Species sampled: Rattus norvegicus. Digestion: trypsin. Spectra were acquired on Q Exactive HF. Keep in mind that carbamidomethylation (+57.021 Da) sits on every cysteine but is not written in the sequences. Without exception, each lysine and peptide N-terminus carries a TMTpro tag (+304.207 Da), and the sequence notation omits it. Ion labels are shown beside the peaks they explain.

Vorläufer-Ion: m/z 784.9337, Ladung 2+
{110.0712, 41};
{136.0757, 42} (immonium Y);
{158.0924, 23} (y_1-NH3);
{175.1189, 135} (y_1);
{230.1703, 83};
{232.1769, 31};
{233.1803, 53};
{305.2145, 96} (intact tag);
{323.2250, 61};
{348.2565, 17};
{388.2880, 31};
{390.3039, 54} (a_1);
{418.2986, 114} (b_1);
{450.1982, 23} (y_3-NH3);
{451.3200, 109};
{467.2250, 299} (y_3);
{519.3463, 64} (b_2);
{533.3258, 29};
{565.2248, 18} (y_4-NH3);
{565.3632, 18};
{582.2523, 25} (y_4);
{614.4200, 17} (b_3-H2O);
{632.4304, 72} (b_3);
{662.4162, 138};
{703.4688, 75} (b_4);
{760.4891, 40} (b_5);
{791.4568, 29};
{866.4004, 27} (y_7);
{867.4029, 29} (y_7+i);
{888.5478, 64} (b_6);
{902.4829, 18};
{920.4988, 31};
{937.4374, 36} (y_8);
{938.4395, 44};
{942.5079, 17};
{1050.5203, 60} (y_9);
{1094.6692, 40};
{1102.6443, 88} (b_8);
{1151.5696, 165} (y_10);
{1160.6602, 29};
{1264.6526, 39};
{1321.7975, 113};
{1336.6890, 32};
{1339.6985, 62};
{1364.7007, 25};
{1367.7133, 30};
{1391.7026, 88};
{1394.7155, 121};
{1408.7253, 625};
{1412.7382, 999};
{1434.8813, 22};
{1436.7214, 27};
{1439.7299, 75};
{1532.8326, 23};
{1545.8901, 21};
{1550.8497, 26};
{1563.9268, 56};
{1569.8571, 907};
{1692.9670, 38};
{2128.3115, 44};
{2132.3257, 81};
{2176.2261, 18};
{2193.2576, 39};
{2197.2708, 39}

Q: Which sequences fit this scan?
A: LTLAGQVDYER
Match confidence: near certain

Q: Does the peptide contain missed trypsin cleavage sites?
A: No, none.

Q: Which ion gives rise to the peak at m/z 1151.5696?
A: Peak at m/z 1151.5696, assigned y_10: the last 10 residues (TLAGQVDYER), charge 1+.